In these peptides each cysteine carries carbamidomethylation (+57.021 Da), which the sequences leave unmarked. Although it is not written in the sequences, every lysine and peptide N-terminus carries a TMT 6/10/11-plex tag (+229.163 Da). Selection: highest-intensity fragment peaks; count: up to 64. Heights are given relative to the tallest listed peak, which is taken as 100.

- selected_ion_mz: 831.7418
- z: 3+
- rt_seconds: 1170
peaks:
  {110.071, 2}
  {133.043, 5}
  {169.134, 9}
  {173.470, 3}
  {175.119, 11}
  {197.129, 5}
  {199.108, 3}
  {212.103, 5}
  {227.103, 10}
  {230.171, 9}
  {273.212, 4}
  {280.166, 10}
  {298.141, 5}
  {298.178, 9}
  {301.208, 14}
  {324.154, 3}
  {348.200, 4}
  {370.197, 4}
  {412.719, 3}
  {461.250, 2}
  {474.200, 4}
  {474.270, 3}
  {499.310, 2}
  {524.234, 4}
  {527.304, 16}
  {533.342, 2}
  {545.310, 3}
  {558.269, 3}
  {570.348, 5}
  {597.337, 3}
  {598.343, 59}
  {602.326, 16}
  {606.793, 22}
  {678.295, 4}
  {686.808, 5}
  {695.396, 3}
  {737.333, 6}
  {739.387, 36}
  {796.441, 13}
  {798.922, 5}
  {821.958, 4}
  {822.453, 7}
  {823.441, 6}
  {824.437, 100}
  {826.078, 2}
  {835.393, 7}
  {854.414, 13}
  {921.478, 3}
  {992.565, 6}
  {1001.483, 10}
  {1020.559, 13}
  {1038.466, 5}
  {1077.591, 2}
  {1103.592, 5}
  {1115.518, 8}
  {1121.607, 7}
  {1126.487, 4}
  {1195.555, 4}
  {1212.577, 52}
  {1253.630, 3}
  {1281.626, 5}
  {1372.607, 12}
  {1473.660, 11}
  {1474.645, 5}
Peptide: APEAPEPVTCPNFDHGAALDR (very high)
Theoretical neutral mass: 2492.1957 Da; Precursor mass error: +3.1 ppm; Cleavages seen: 16 of 20; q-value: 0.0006; Source protein: Peptidase M20 dimerisation domain-containing protein (CHLRE_12g508500v5, A8IKB4); Taxon: Chlamydomonas reinhardtii
Annotation: b6 (824.437), b4 (598.343), y11 (1212.577), y7 (739.387), y11(2+) (606.793), b3 (527.304), y6 (602.326), b1 (301.208), a6 (796.441), b8 (1020.559), y8 (854.414), y12 (1372.607), y1 (175.119), y13 (1473.660), int(PE) (227.103), int(PVT-18) (280.166), y9 (1001.483), int(PV-28) (169.134), int(PVT) (298.178), cleaved tag (230.171), y10 (1115.518), y15(2+) (835.393), b9 (1121.607), y13(2+) (737.333), a8 (992.565), int(PV) (197.129), y12(2+) (686.808), b9-18 (1103.592), a4 (570.348), imm. C(cam) (133.043), int(PEA) (298.141), int(PN) (212.103), b10 (1281.626), y11-17 (1195.555), int(PNFD) (474.200), y7(2+) (370.197), int(PEAPE) (524.234), a1 (273.212), y12-17(2+) (678.295), y10(2+) (558.269), y5 (545.310), b5 (695.396), int(PE-28) (199.108), y4 (474.270), int(PEP) (324.154), imm. H (110.071), a3 (499.310)

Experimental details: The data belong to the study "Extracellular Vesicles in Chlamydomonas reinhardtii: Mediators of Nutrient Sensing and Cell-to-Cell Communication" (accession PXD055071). The sample originates from Chlamydomonas reinhardtii. Sample conditions: material: extracellular vesicles from culture medium. Enzyme: trypsin. Instrument: Orbitrap Fusion, HCD.